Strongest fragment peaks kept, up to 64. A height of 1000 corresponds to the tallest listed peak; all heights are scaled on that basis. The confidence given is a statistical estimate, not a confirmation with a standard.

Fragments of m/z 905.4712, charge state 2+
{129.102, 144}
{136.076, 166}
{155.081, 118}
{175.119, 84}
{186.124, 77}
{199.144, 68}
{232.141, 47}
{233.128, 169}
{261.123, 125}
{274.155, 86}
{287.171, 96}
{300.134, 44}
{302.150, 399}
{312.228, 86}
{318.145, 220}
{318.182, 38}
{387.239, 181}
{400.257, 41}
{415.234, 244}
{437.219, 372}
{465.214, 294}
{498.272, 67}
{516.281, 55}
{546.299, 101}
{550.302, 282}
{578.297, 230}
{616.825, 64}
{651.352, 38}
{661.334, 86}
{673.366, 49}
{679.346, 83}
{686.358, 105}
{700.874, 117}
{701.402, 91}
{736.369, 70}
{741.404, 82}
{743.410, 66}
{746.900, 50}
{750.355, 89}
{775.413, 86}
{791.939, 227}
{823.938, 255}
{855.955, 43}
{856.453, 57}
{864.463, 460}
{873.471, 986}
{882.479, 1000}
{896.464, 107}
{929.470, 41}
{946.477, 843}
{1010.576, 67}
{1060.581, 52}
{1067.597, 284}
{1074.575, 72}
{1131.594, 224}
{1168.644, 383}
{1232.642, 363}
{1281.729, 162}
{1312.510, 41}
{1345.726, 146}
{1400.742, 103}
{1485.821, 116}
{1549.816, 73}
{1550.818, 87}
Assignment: YPGFITGKPVGM[+15.9949]GGSLGR
Reliability: almost certain
Formula: C81H128N22O23S | Calculated mass: 1808.9243 Da | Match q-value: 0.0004 | Protein: Glutamate dehydrogenase (gdhA, L7VIT7) | Observed mass: 1808.928 Da | Order taken from the database: P9-V10, G11-M12, G14-L16
Ion assignments:
m/z 175.119: y1
m/z 232.141: y2
m/z 546.299: y6
m/z 750.355: y8
m/z 946.477: y10
m/z 1074.575: y11
m/z 1131.594: y12
m/z 1232.642: y13
m/z 616.825: y13++
m/z 1345.726: y14
m/z 673.366: y14++
m/z 746.900: y15++
m/z 1549.816: y16
m/z 775.413: y16++
m/z 823.938: y17++
m/z 261.123: b2
m/z 318.145: b3
m/z 465.214: b4
m/z 578.297: b5
m/z 679.346: b6
m/z 736.369: b7
m/z 864.463: b8
m/z 1060.581: b10
m/z 661.334: b13++
m/z 415.234: y4-NH3
m/z 686.358: y8-CH4SO
m/z 882.479: y10-CH4SO
m/z 1010.576: y11-CH4SO
m/z 1067.597: y12-CH4SO
m/z 1168.644: y13-CH4SO
m/z 1281.729: y14-CH4SO
m/z 1485.821: y16-CH4SO
m/z 743.410: y16-CH4SO++
m/z 791.939: y17-CH4SO++
m/z 300.134: b3-H2O
m/z 550.302: b11-H2O++
m/z 233.128: a2
m/z 437.219: a4
m/z 651.352: a6
m/z 873.471: precursor-CH4SO++
m/z 896.464: precursor-H2O++
m/z 155.081: int PG
m/z 186.124: int GK
m/z 287.171: int TGK
m/z 302.150: int PGF
m/z 318.182: int GFI
m/z 400.257: int ITGK
m/z 516.281: int PGFIT
m/z 136.076: imm(Y)
m/z 1550.818: y16 M+1

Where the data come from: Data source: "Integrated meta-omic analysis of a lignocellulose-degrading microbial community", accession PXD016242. Recorded for this sample: organism: SEM1b microbial consortium (Ruminiclostridium thermocellum, Coprothermobacter proteolyticus, Methanothermobacter thermautotrophicus and others); material: cells from culture; medium: spruce cellulose medium; time: 38 h. Proteolytic enzyme: trypsin. The instrument was Q Exactive, and the fragmentation method was HCD.